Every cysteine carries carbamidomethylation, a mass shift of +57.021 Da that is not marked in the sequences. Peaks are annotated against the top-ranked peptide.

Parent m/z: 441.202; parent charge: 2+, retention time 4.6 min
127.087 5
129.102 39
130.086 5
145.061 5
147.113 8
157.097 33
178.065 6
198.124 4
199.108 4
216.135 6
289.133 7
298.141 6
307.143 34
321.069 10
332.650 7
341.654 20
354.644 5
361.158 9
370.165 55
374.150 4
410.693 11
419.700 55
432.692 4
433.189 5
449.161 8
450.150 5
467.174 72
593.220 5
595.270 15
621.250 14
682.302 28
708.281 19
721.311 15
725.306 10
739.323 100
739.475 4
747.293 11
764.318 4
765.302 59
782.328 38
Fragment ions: -
Suggested sequence: unassigned
Neutral mass: 880.389 Da

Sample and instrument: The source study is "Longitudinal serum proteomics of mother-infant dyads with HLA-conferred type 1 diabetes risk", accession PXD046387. The sample comes from Homo sapiens. Conditions of this sample: material: cord blood serum; clinical group: HLA-conferred type 1 diabetes risk; time: birth. Peptides were generated by digestion with trypsin. The spectra come from Q Exactive HF, and fragmentation was by HCD.